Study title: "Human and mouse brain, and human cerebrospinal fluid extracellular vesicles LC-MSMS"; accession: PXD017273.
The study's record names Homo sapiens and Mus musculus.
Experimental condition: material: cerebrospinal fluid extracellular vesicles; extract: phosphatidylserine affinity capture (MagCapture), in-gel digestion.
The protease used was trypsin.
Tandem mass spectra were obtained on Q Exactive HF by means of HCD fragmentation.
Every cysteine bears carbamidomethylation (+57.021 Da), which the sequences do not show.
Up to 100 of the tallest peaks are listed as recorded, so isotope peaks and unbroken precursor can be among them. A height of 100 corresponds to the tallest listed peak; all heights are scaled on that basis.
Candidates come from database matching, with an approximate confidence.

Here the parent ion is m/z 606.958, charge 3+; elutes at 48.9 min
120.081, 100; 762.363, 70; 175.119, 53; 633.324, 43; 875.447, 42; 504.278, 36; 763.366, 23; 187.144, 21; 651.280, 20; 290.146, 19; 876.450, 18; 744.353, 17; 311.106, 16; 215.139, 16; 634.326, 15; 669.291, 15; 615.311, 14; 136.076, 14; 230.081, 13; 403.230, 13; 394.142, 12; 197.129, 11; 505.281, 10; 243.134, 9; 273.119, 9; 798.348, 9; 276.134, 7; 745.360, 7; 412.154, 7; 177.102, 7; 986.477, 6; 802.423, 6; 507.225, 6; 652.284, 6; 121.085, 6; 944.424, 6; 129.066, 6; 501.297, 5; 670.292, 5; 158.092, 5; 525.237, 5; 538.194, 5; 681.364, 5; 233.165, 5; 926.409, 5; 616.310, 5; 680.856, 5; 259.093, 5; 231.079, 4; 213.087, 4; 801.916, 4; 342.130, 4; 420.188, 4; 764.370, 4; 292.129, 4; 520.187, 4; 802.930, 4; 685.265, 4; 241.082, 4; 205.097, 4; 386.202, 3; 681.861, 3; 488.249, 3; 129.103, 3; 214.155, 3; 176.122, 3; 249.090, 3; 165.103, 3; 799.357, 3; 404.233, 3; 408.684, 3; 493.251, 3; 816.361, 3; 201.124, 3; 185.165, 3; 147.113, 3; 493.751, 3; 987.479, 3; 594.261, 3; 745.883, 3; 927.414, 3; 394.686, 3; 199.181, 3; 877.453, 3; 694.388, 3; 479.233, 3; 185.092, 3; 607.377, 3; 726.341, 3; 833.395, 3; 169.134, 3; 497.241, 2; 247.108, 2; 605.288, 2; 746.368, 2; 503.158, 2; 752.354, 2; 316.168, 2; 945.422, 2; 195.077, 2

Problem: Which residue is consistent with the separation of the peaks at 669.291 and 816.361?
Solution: Observed 147.070, residue mass 147.068, matched to phenylalanine (F).

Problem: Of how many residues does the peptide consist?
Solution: A total of 15 residues.

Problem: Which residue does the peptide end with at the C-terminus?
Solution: The residue is arginine (R).

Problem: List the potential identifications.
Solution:
- YM[Oxidation]TISGFQIEETIDR, probability 0.99

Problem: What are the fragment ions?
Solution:
- 120.081: imm F
- 762.363: y6
- 175.119: y1
- 633.324: y5
- 875.447: y7
- 504.278: y4
- 763.366: y6 isotope
- 187.144: int TI-CO
- 651.280: b6-H2O
- 290.146: y2
- 876.450: y7 isotope
- 744.353: y6-H2O
- 311.106: b2
- 215.139: int TI
- 634.326: y5 isotope
- 669.291: b6
- 615.311: y5-H2O
- 136.076: imm Y
- 403.230: y3
- 394.142: b3-H2O
- 197.129: int TI-H2O
- 505.281: y4 isotope
- 243.134: int IE
- 273.119: y2-NH3
- 798.348: b7-H2O
- 276.134: int FQ
- 745.360: y6-H2O isotope
- 412.154: b3
- 177.102: int GF-CO
- 986.477: y8-NH3
- 507.225: b4-H2O
- 652.284: b6-H2O isotope
- 121.085: imm F isotope
- 944.424: b8
- 670.292: b6 isotope
- 158.092: y1-NH3
- 525.237: b4
- 926.409: b8-H2O
- 616.310: y5-H2O isotope
- 259.093: int EE
- 231.079: int M[Oxidation]T-H2O
- 420.188: int SGFQ
- 764.370: y6 2nd isotope
- 292.129: int SGF
- 241.082: int EE-H2O
- 205.097: int GF
- 386.202: y3-NH3
- 176.122: y1 isotope
- 249.090: int M[Oxidation]T
- 799.357: b7-H2O isotope
- 404.233: y3 isotope
- 493.251: y8-H2O^2+
- 816.361: b7
- 201.124: int IS
- 493.751: y8-H2O^2+ isotope
- 987.479: y8-NH3 isotope
- 594.261: b5-H2O
- 745.883: y13-H2O^2+
- 927.414: b8-H2O isotope
- 877.453: y7 2nd isotope
- 497.241: a4
- 247.108: b2-CH4SO
- 746.368: y6-H2O 2nd isotope
- 945.422: b8 isotope

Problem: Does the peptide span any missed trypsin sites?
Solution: No site was missed.